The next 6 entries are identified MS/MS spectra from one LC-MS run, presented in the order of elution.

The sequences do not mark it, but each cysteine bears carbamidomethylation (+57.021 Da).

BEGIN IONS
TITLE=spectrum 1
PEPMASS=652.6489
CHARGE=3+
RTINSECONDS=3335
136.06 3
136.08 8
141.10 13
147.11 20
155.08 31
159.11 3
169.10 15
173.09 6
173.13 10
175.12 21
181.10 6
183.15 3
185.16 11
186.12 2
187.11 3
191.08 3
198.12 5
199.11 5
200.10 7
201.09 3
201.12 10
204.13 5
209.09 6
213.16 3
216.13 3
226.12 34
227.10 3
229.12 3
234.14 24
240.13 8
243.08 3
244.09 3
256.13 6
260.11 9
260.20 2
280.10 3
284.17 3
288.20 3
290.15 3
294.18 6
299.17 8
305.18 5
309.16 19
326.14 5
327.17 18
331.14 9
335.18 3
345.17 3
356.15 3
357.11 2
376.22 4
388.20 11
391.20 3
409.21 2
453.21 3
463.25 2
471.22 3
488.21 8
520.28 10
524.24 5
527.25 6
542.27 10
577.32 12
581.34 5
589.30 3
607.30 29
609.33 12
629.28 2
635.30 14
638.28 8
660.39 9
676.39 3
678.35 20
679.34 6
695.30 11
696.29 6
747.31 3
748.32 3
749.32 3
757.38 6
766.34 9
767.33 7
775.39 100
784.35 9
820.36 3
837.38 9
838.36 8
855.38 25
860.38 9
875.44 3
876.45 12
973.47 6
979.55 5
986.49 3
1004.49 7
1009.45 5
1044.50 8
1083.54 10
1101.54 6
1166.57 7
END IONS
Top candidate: EPLSNDGAAPGATPASGSAASK
Certainty: 0.99
Chemical formula: C80H130N24O33
Theoretical neutral mass: 1954.9232 Da
Protein's organism: Homo sapiens
Marked peaks:
internal AP-CO 141.10
y1 147.11
internal PG 155.08
internal AP 169.10
internal AT 173.09
internal LS-CO 173.13
a2 199.11
internal GAA 200.10
internal LS 201.12
b2-H2O 209.09
y2-H2O 216.13
internal APG 226.12
b2 227.10
y2 234.14
internal AAP 240.13
internal DGA 244.09
internal PAS 256.13
y3 305.18
internal PGAT 327.17
y4 376.22
y9^2 388.20
b4-H2O 409.21
y5 463.25
internal PASGSA 471.22
y6 520.28
b5-NH3 524.24
internal PLSND 527.25
y13-H2O^2 542.27
y7-H2O 589.30
y7 607.30
b6-H2O 638.28
y8 678.35
b7-H2O 695.30
b7-NH3 696.29
y9-H2O 757.38
b8-H2O 766.34
b8-NH3 767.33
y9 775.39
b8 784.35
b9-H2O 837.38
b9-NH3 838.36
b9 855.38
y10 876.45
y12-H2O 986.49
y12 1004.49
b11 1009.45
y13-H2O 1083.54
y13 1101.54

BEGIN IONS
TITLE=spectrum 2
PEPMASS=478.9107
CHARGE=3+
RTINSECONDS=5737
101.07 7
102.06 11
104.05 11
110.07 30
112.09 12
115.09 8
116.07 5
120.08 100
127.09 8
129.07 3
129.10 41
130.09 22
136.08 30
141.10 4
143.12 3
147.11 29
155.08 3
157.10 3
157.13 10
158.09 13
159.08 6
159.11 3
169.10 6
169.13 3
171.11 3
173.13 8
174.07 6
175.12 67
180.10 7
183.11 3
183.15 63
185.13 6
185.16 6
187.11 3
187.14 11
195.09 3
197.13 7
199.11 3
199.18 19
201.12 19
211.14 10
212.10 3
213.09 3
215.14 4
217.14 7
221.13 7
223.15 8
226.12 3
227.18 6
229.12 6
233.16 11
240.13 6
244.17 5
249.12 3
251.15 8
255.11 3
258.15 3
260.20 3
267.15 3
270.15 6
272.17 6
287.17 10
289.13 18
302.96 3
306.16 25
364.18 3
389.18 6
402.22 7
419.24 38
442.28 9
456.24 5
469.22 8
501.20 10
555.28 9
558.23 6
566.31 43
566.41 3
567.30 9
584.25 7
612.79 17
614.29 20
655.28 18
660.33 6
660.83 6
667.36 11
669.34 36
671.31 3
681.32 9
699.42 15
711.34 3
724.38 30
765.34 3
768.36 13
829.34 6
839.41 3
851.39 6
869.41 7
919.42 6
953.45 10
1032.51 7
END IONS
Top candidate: PLDRNDGTFLMR
Certainty: 0.99
Chemical formula: C61H99N19O19S
Theoretical neutral mass: 1433.7085 Da
Protein's organism: Homo sapiens
Marked peaks:
immonium M 104.05
immonium R-NH3 112.09
immonium F 120.08
y1-NH3 158.09
internal GT 159.08
y1 175.12
a2 183.15
internal LD-CO 201.12
b2 211.14
internal TF-CO 221.13
internal LD 229.12
internal TF 249.12
y2-NH3 289.13
y2 306.16
y3-NH3 402.22
y3 419.24
internal DRND 501.20
y9^2 555.28
y4 566.31
y10^2 612.79
y11-H2O^2 660.33
y11-NH3^2 660.83
y5 667.36
y11^2 669.34
b6 711.34
y6 724.38
b7 768.36
y7 839.41
b8-H2O 851.39
b8 869.41
y8 953.45

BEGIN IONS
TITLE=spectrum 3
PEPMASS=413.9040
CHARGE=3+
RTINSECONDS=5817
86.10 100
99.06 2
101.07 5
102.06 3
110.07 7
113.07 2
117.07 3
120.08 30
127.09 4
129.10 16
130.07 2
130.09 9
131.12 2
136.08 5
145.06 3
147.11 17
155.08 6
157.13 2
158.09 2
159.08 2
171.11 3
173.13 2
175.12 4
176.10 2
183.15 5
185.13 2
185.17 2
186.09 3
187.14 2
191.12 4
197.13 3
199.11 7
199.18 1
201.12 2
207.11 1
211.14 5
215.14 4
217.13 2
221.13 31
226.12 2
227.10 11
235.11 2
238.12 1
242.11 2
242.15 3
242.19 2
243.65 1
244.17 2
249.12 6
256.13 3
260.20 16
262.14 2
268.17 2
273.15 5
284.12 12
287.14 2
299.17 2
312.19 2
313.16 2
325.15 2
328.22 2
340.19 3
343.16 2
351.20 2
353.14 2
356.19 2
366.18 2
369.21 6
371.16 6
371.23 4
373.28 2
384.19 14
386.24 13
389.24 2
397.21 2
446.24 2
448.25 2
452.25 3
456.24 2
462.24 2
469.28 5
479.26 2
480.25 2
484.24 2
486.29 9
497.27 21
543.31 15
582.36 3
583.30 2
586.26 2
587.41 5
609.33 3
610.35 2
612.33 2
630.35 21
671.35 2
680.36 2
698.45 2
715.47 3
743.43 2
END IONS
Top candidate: LPTGQISGPEIK
Certainty: 0.99
Chemical formula: C55H94N14O18
Theoretical neutral mass: 1238.6871 Da
Protein's organism: Homo sapiens
Marked peaks:
immonium L/I 86.10
immonium Q 101.07
immonium E 102.06
internal SG-CO 117.07
internal GP-CO 127.09
y1-H2O 129.10
y1-NH3 130.09
internal SG 145.06
y1 147.11
internal GP 155.08
internal GQ-CO 158.09
internal TG 159.08
internal PT-CO 171.11
internal IS-CO 173.13
a2 183.15
internal GQ 186.09
internal PT 199.11
internal IS 201.12
b2 211.14
internal PE 227.10
internal PTG-H2O 238.12
internal SGP 242.11
internal QI 242.15
y2-H2O 242.19
y4^2 243.65
internal PTG 256.13
y2 260.20
internal GPE 284.12
internal TGQ 287.14
internal GQI 299.17
b3 312.19
internal PEI 340.19
b4-H2O 351.20
b4 369.21
internal SGPE 371.16
y3-H2O 371.23
internal PTGQ 384.19
y3 389.24
internal GPEI 397.21
y9-NH3^2 456.24
a5 469.28
b5-H2O 479.26
b5-NH3 480.25
y4 486.29
b5 497.27
y5 543.31
y6 630.35
b7-NH3 680.36
y7 743.43

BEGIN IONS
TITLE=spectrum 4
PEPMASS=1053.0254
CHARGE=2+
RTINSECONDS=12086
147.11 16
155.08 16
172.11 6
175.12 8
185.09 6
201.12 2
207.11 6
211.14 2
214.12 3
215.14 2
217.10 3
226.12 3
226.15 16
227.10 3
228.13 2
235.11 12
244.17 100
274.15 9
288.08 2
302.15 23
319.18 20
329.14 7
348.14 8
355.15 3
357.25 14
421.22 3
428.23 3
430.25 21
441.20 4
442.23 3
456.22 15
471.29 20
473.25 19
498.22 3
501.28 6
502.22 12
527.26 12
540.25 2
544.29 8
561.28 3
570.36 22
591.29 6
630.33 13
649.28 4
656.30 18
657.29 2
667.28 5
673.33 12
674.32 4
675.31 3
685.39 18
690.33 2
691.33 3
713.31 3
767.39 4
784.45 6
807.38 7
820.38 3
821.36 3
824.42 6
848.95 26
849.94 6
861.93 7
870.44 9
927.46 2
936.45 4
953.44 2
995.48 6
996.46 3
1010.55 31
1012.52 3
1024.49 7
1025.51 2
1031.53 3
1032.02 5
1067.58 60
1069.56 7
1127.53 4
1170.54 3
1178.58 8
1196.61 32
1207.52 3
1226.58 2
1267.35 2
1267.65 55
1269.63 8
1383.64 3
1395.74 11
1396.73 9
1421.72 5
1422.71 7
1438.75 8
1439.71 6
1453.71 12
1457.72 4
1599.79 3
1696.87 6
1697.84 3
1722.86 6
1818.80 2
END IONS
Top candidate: FSMPGFK[Carbamyl]AEGPEVDVNLPK
Certainty: 0.99
Chemical formula: C95H145N23O29S
Theoretical neutral mass: 2104.0299 Da
Protein's organism: Homo sapiens
Marked peaks:
y1 147.11
internal PG 155.08
a2 207.11
internal LP 211.14
internal VN 214.12
b2-H2O 217.10
y2-H2O 226.15
internal PE 227.10
internal NL 228.13
b2 235.11
y2 244.17
internal PGF 302.15
internal FK[Carbamyl] 319.18
internal DVN 329.14
b3-H2O 348.14
y3 357.25
internal PEVD 441.20
internal DVNL 442.23
y4 471.29
internal PGFK[Carbamyl] 473.25
b5-H2O 502.22
internal PGFK[Carbamyl]A 544.29
y5 570.36
b6-H2O 649.28
b6 667.28
internal PGFK[Carbamyl]AE 673.33
y6 685.39
y7 784.45
b7-H2O 820.38
b7-NH3 821.36
y16-NH3^2 861.93
y16^2 870.44
y17-NH3^2 927.46
y9 1010.55
y10 1067.58
y11 1196.61
y12 1267.65
y13-NH3 1421.72
y13 1438.75
y16-NH3 1722.86

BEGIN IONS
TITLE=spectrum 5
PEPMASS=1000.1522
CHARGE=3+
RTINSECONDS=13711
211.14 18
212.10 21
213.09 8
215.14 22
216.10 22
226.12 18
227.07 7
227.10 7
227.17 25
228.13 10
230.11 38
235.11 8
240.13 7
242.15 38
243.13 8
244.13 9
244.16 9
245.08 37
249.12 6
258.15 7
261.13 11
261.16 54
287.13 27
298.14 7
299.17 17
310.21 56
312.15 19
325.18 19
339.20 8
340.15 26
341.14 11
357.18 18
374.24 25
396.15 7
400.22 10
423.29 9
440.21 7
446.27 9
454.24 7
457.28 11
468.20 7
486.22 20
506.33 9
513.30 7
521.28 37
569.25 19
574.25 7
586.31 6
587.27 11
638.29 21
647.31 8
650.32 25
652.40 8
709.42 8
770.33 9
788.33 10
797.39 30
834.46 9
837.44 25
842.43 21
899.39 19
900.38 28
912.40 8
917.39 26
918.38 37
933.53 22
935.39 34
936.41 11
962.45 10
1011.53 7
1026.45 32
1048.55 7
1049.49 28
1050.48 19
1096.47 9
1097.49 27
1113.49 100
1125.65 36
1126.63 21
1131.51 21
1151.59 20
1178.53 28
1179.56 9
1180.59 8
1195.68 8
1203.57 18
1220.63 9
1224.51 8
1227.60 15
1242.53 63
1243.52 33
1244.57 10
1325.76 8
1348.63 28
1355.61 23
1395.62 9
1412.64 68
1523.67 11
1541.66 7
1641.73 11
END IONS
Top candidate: EDLQTNSFPVLLTQGLESNDFEM[Oxidation]LNK
Certainty: 0.99
Chemical formula: C130H204N32O47S
Theoretical neutral mass: 2997.4277 Da
Protein's organism: Homo sapiens
Marked peaks:
internal QT-H2O 212.10
internal LT 215.14
internal TN 216.10
b2-H2O 227.07
internal LL 227.17
internal LN 228.13
internal QT 230.11
internal SF 235.11
internal LQ 242.15
internal LE 243.13
y2-NH3 244.13
b2 245.08
internal M[Oxidation]L 261.13
y2 261.16
internal TQG 287.13
internal QGL 299.17
internal PVL 310.21
b3-H2O 340.15
internal DLQ 357.18
y3 374.24
internal LTQG 400.22
internal PVLL 423.29
y4-CH4SO 457.28
b4-H2O 468.20
b4 486.22
y4 521.28
b5-H2O 569.25
b5 587.27
y5 650.32
b7-H2O 770.33
b7 788.33
y6 797.39
y7 912.40
b8-H2O 917.39
b8-NH3 918.38
y8-CH4SO 962.45
y8 1026.45
y9-CH4SO 1049.49
y9 1113.49
y10-CH4SO 1178.53
y10-H2O 1224.51
y10 1242.53
y12-CH4SO 1348.63
y11 1355.61
y12 1412.64
y13-NH3 1523.67
y14 1641.73

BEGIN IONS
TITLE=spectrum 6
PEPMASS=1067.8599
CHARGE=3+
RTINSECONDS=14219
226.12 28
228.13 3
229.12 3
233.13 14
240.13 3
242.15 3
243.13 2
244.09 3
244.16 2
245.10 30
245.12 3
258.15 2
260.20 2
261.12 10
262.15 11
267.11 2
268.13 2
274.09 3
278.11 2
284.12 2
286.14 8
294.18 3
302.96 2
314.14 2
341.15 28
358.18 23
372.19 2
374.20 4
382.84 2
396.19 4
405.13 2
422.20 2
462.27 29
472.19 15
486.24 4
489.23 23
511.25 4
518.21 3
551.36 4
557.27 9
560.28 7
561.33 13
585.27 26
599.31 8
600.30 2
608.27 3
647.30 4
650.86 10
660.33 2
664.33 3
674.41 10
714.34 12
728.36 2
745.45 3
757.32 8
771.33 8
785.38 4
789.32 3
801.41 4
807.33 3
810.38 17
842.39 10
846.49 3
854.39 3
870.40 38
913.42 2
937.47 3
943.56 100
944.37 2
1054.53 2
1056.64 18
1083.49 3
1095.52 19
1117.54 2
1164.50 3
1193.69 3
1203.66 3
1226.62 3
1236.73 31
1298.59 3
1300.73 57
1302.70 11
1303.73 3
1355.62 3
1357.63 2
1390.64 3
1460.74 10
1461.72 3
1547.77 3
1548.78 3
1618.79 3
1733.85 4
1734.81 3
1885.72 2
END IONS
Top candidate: EGVPGADMLPQPYLDASCPM[Oxidation]LPTALVSLSR
Certainty: 0.99
Chemical formula: C139H225N35O45S3
Theoretical neutral mass: 3200.5556 Da
Protein's organism: Homo sapiens
Marked peaks:
internal PQ 226.12
internal LD 229.12
internal PY-CO 233.13
internal GAD 244.09
internal PM[Oxidation] 245.10
y2-NH3 245.12
a3 258.15
internal PY 261.12
y2 262.15
b3-H2O 268.13
b3 286.14
internal PGAD 341.15
internal PM[Oxidation]L 358.18
internal PYL 374.20
b5-H2O 422.20
y4 462.27
internal PGADM 472.19
internal PYLD 489.23
b6 511.25
internal CPM[Oxidation]L 518.21
y5 561.33
internal PGADML 585.27
internal PQPYL 599.31
b7-H2O 608.27
internal PYLDAS 647.30
y12^2 650.86
y6 674.41
y7 745.45
b8 757.32
y15-NH3^2 801.41
y8 846.49
b9 870.40
y9 943.56
y10 1056.64
b11 1095.52
y11 1203.66
y12-CH4SO 1236.73
y12 1300.73
b13 1355.62
y13 1460.74
y14 1547.77
y14 M+1 1548.78
y16 1733.85

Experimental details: Sample source (organism): Homo sapiens. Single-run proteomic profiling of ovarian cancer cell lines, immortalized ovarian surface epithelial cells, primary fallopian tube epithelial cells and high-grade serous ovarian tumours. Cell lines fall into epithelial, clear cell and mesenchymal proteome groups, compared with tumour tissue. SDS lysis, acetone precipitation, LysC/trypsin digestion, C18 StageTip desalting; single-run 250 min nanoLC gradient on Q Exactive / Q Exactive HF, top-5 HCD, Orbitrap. Sample details: material: cell line; strain: JHOS2. The digest was prepared with trypsin. Method used for fragmentation: HCD.